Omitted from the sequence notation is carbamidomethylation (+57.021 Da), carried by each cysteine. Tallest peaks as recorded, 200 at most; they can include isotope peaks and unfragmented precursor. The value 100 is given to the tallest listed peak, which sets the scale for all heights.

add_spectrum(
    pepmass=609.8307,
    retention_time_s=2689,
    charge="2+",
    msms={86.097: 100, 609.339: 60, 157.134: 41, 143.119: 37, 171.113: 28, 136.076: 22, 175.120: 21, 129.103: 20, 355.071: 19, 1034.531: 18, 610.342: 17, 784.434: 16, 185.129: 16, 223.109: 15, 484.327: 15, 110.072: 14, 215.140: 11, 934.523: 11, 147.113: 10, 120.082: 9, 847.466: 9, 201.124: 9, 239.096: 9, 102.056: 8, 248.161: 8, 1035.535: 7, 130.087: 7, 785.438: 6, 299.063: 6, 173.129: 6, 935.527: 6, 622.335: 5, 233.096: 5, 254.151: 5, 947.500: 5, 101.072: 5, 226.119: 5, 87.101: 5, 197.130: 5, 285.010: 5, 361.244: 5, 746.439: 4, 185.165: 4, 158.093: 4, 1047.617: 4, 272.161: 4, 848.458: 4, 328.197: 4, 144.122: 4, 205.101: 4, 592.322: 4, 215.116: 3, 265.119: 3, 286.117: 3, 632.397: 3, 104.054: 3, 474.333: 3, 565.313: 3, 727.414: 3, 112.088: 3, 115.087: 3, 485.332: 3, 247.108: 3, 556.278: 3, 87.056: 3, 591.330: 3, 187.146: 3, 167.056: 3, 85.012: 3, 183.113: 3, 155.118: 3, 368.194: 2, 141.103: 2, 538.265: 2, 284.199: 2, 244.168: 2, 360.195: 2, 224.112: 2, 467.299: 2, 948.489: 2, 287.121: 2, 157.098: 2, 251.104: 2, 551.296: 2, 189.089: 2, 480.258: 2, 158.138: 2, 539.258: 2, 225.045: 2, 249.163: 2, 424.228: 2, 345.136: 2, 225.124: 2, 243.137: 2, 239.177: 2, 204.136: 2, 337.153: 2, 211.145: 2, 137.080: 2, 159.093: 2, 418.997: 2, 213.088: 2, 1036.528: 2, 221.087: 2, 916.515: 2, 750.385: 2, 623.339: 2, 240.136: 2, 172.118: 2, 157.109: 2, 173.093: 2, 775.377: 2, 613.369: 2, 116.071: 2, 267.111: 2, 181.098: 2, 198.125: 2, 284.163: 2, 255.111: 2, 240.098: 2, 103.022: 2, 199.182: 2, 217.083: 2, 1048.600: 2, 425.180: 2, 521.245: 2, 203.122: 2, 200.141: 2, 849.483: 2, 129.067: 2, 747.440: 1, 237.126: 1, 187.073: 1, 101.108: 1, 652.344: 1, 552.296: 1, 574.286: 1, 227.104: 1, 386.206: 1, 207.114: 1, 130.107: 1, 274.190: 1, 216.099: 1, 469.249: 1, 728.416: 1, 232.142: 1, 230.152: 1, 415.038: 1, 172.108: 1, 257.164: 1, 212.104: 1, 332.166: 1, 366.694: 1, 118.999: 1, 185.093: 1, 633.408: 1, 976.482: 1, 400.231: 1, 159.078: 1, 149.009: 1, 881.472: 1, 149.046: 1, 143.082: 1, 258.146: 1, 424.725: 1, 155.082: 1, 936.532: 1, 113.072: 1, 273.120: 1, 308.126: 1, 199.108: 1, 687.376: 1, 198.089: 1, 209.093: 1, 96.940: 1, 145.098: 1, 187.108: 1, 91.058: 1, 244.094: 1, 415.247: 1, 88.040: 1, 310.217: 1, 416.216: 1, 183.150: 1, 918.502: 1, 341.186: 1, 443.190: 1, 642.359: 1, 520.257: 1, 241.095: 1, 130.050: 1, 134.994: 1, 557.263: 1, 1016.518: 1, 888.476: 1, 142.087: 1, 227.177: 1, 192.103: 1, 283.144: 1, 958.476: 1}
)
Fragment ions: y1 (175.120); y2 (274.190); y4 (484.327); y5 (613.369); y6 (727.414); y7 (784.434); y8 (947.500); y9 (1034.531); b2 (185.129); b3 (272.161); y1-H2O (157.109); y1-NH3 (158.093); y2-NH3 (257.164); y4-NH3 (467.299); y9-H2O (1016.518); b3-H2O (254.151); a2 (157.134); a3 (244.168); int IS-CO (173.129); int IS-H2O (183.113); int PI-CO (183.150); int EP-CO (199.108); int IS (201.124); int EP-H2O (209.093); int PI (211.145); int NE-CO (216.099); int SY-CO (223.109); int EP (227.104); int NE (244.094); int SY (251.104); int SYG (308.126); int PIV (310.217); imm L/I (86.097); imm N (87.056); imm E (102.056); imm R-NH3 (112.088); imm Y (136.076); imm L/I M+1 (87.101); imm Y M+1 (137.080); a2 M+1 (158.138); int SY-CO M+1 (224.112); y4 M+1 (485.332); y6 M+1 (728.416); y7 M+1 (785.438); y9 M+1 (1035.535)
Sequence: AISYGNEPIVR
ID confidence: 0.99
Mods: none
Chemical formula: C54H87N15O17
Calculated monoisotopic mass: 1217.6404 Da
Precursor mass error: +5.3 ppm
Explained intensity: 40%
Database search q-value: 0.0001
Observed mass: 1217.647 Da
Order not fixed by the main ion series: A1-I2, P8-I9
Likely co-fragmented peptide: AVISTNGTLITK (2+, m/z 609.36): y1 (147.113); b2 (171.113); y2 (248.161); b3 (284.199); y3 (361.244); y4 (474.333); y6 (632.397); y9 (934.523); y10 (1047.617)

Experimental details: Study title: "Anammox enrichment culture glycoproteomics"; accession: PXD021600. The study's record names Candidatus Kuenenia stuttgartensis and Candidatus Brocadia sapporoensis. Experimental condition: material: enrichment culture biomass. The digestion used trypsin. Setup: Q Exactive, HCD.